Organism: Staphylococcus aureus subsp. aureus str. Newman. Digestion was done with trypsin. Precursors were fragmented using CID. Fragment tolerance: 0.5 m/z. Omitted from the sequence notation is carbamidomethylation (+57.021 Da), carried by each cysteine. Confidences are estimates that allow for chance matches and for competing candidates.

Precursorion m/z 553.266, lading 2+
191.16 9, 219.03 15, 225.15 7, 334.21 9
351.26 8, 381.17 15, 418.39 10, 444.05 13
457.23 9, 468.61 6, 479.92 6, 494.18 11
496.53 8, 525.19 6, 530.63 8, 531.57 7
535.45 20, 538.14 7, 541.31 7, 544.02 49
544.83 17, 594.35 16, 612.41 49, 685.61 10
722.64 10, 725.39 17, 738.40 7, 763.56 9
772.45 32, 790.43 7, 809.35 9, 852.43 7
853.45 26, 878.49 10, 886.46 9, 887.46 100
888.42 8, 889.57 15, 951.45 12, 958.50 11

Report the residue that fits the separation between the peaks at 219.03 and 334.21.
Taking the difference yields 115.18, in agreement with aspartate (D), residue mass 115.03.

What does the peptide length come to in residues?
9 residues long.

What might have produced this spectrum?
FADCPNFVK[Label:13C(6)15N(2)]
Confidence: very strong, 99%

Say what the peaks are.
887.46 [y7] | 612.41 [y5] | 544.02 [precursor-H2O++] | 772.45 [y6] | 594.35 [y5-H2O] | 219.03 [b2] | 951.45 [b8] | 958.50 [y8] | 494.18 [b4] | 191.16 [a2] | 334.21 [b3] | 888.42 [y7 isotope] | 852.43 [b7] | 479.92 [y8++]

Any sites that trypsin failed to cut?
None were missed.

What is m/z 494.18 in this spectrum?
The m/z 494.18 peak is b4, meaning the first 4 residues (FADC), charge 1+.